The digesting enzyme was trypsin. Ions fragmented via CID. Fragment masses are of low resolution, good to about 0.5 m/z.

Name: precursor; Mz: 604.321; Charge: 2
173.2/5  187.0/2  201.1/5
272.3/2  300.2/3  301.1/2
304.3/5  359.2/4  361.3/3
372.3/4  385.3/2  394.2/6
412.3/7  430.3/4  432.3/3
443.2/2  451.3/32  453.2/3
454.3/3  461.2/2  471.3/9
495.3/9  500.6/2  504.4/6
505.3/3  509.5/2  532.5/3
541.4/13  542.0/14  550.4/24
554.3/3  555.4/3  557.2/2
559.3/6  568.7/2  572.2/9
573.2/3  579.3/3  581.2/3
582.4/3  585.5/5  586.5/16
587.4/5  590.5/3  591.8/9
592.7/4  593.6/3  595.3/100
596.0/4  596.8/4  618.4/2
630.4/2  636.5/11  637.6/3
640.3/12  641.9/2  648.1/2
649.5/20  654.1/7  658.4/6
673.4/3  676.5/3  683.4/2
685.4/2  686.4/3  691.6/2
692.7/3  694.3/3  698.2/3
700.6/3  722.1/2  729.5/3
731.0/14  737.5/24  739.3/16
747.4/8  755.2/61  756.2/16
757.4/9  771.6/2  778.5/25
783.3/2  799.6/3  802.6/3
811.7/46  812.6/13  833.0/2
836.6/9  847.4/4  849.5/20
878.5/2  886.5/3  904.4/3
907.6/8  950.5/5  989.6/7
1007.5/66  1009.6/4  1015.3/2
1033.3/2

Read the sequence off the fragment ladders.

For precursor m/z 604.321 and charge 2+: neutral mass 1206.627 Da.

The y ladder begins at 19.018 (water plus a proton) and is read from the C-terminus:
y2 304.3: +285.3 = perhaps E + R, or V + W (order unknown)
y3 451.3: +147.0 = F
y4 550.4: +99.1 = V
y5 649.5: +99.1 = V
y6 778.5: +129.0 = E
y7 849.5: +71.0 = A
y8 950.5: +101.0 = T
y9 1007.5: +57.0 = G
The gap from the last y ion to the whole peptide (MH+) is 200.1, which corresponds to perhaps A + E, or C + P, or L/I + S, or T + V (order unknown)

b ions read from the N-terminal end; the starting point is a proton (1.007):
b2 201.1: +200.1 = perhaps A + E, or C + P, or L/I + S, or T + V (order unknown)
b4 359.2: +158.1 = perhaps A + S, or G + T (order unknown)
b5 430.3: +71.1 = A
b6 559.3: +129.0 = E
b7 658.4: +99.1 = V

From these steps alone: (200.1 Da)GTAEVVF(285.3 Da).

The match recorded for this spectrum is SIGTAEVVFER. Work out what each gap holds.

200.1 Da is SI, whose residues add up to 200.116.
285.3 Da is ER, whose residues add up to 285.144.
The peptide's calculated mass is 1206.624 Da.

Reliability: very strong
Assigned peaks: 304.3 y2 +ER, 451.3 y3 +F, 550.4 y4 +V, 649.5 y5 +V, 778.5 y6 +E, 849.5 y7 +A, 950.5 y8 +T, 1007.5 y9 +G, 201.1 b2 +SI, 359.2 b4 +GT, 430.3 b5 +A, 559.3 b6 +E, 658.4 b7 +V, 989.6 y9-H2O, 495.3 y9-H2O 2+, 412.3 b5-H2O, 541.4 b6-H2O, 640.3 b7-H2O, 739.3 b8-H2O, 886.5 b9-H2O, 173.2 a2, 595.3 prec-H2O 2+